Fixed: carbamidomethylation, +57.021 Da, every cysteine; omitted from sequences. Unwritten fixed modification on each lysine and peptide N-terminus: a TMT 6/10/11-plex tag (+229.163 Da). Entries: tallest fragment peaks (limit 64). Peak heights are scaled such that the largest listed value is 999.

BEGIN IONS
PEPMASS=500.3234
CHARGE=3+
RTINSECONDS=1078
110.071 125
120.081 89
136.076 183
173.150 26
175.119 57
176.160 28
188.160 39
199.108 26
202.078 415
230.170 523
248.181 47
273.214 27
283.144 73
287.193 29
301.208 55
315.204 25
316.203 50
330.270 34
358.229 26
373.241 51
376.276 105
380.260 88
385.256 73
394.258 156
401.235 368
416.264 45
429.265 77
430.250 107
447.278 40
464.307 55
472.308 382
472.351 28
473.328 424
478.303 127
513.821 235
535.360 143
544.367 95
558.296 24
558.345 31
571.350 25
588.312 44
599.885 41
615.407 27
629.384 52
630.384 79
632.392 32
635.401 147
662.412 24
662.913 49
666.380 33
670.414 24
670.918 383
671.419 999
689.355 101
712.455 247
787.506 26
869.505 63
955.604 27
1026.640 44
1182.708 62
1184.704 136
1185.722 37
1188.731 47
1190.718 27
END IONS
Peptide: AEKPAAPK [secure, 99%]
PTMs: only the fixed ones | Calculated mass: 1497.9487 Da | Precursor error: -0.3 ppm | Backbone bonds with an ion: 7 of 7 | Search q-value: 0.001 | Order not shown by the fragments: none
Fragment assignments:
cleaved tag: 230.170
a1: 273.214
b1: 301.208
y1: 376.276
b3-H2O++: 385.256
b3++: 394.258
b2: 430.250
y2: 473.328
b5++: 478.303
b6++: 513.821
y6++: 535.360
y3: 544.367
y7++: 599.885
y4: 615.407
y5: 712.455
b3: 787.506
b5: 955.604
b6: 1026.640

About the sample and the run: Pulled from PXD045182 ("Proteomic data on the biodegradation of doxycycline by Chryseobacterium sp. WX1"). Source organism: Chryseobacterium sp. P567. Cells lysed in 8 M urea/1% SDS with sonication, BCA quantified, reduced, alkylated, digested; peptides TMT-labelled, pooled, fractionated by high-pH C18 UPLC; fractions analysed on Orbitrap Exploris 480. Sample details: strain: WX1; material: cells; time: 24 h; medium: doxycycline degradation medium. Digested with trypsin. Instrument: Orbitrap Exploris 480, HCD.